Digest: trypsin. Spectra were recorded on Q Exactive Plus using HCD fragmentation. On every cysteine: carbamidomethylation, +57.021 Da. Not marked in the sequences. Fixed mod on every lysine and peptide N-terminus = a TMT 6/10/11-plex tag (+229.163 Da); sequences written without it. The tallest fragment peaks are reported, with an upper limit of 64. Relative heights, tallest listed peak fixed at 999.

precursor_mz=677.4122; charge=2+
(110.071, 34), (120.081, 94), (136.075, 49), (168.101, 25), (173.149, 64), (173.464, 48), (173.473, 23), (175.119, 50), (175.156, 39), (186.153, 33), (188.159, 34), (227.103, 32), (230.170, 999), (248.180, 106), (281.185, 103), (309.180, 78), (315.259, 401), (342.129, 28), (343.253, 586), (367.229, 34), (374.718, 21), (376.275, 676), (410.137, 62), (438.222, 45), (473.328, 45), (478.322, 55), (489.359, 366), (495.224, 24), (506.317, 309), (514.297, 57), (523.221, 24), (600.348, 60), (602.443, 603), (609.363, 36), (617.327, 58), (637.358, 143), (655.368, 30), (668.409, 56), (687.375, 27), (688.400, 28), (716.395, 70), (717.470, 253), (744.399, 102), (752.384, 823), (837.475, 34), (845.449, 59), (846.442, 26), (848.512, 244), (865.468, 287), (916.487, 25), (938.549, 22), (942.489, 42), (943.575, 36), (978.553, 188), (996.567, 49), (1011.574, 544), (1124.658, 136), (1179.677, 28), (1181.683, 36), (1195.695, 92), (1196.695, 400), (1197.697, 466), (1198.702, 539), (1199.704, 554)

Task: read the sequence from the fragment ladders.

In neutral form, the 2+ precursor at m/z 677.4122 has a mass of 1352.810 Da.

The y ions, taken from the C-terminus, build up from water plus a proton (19.018):
y1 376.275: +357.257 = K(+229.16)
y2 489.359: +113.084 = L/I
y3 602.443: +113.084 = L/I
y4 717.470: +115.027 = D
y5 848.512: +131.042 = M
y6 1011.574: +163.062 = Y
Gap from the last y ion to MH+: 342.24 = L/I with the terminal +229.16

Take a proton (1.007) as the start and read the b series from the N-terminus:
b1 343.253: +342.246 = L/I with the terminal +229.16
b2 506.317: +163.064 = Y
b3 637.358: +131.041 = M
b4 752.384: +115.026 = D
b5 865.468: +113.084 = L/I
b6 978.553: +113.085 = L/I
From: last b ion; to: whole peptide (MH+ - H2O); difference: 357.25 = K(+229.16)

The spectrum matches IYMDIIK, whose calculated mass is 1352.814 Da. Note that the steps do not separate L from I.

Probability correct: 99%
Ion assignments:
| m/z | ion |
|---|---|
| 376.275 | y1 |
| 489.359 | y2 |
| 602.443 | y3 |
| 717.470 | y4 |
| 848.512 | y5 |
| 1011.574 | y6 |
| 343.253 | b1 |
| 506.317 | b2 |
| 637.358 | b3 |
| 752.384 | b4 |
| 865.468 | b5 |
| 978.553 | b6 |
| 315.259 | a1 |
| 478.322 | a2 |
| 609.363 | a3 |
| 837.475 | a5 |
| 668.409 | prec-H2O(2+) |
| 410.137 | internal-YMD |
| 523.221 | internal-YMDI |
| 136.075 | Imm-Y |
| 230.170 | tag ion |